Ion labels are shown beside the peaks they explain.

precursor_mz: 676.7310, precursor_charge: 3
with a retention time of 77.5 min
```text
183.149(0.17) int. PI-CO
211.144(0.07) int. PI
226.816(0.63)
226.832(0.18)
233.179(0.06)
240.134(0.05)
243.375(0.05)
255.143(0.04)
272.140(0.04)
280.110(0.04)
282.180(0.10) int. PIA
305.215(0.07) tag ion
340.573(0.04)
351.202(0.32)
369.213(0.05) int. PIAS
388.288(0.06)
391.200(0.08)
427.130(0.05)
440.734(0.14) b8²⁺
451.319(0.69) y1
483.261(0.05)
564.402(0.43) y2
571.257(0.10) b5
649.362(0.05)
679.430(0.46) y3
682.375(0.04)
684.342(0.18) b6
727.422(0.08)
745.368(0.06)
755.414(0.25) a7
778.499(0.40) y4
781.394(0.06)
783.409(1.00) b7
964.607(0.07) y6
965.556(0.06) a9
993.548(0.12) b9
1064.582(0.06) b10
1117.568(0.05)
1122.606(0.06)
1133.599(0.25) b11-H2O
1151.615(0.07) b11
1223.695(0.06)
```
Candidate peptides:
#1 NNRGELVPIASVVDIK(tmtpro) (high)
Modified residues: a TMTpro tag on K16 | Matched intensity: 69% | Bonds covered: 11 of 15 | Species: Bdellovibrio bacteriovorus

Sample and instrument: Proteolytic enzyme: trypsin. Data acquired on Orbitrap Fusion Lumos.